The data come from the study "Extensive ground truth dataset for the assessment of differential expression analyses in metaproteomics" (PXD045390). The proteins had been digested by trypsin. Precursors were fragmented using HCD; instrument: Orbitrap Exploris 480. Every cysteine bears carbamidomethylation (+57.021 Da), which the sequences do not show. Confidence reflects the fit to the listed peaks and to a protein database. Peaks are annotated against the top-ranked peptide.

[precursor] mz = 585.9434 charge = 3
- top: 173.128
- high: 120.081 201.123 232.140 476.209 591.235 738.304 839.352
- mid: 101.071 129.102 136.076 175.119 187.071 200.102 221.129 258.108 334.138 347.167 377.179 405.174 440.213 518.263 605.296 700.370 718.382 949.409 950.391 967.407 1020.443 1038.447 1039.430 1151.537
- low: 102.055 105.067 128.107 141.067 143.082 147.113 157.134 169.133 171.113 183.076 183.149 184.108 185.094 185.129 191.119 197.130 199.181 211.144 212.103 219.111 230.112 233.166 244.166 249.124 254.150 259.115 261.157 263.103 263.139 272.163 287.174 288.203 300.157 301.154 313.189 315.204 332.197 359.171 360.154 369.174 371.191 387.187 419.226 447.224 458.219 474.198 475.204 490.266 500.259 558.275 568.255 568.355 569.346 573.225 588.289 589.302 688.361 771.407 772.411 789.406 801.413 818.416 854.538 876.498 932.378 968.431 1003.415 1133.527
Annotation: 101.071 [immonium Q] | 102.055 [immonium E] | 120.081 [immonium F] | 157.134 [internal-IA-28] | 173.128 [a2] | 175.119 [y1] | 185.129 [internal-IA] | 187.071 [internal-AD] | 191.119 [internal-AF-28] | 200.102 [internal-AQ] | 201.123 [b2] | 212.103 [internal-QT-18] | 219.111 [internal-AF] | 221.129 [internal-TF-28] | 230.112 [internal-QT] | 232.140 [y2] | 233.166 [internal-FL-28] | 244.166 [a3] | 249.124 [internal-TF] | 254.150 [b3-18] | 258.108 [internal-ADA] | 261.157 [internal-FL] | 263.103 [internal-FD] | 272.163 [b3] | 300.157 [internal-IAD] | 313.189 [internal-LAQ] | 332.197 [internal-AFL] | 334.138 [internal-DAF] | 347.167 [y3] | 359.171 [internal-QTF-18] | 369.174 [b4-18] | 371.191 [internal-IADA] | 377.179 [internal-QTF] | 387.187 [b4] | 405.174 [internal-ADAF] | 440.213 [b5-18] | 447.224 [internal-DAFL] | 458.219 [b5] | 475.204 [y8-18^2+] | 476.209 [y4] | 573.225 [y5-18] | 591.235 [y5] | 605.296 [b6] | 700.370 [b7-18] | 718.382 [b7] | 738.304 [y6] | 771.407 [b8-18] | 789.406 [b8] | 839.352 [y7] | 949.409 [y8-18] | 950.391 [y8-17] | 967.407 [y8] | 1020.443 [y9-18] | 1038.447 [y9] | 1133.527 [y10-18] | 1151.537 [y10]
Proposed peptide: SIADAFLAQTFDEN[Deamidated]GR
Match probability: 99%
Other possibilities: none in contention
Chemical formula: C76H114N20O28; Calculated monoisotopic mass: 1754.8111 Da; Precursor error: -1.6 ppm; Backbone bonds with an ion: 14 of 15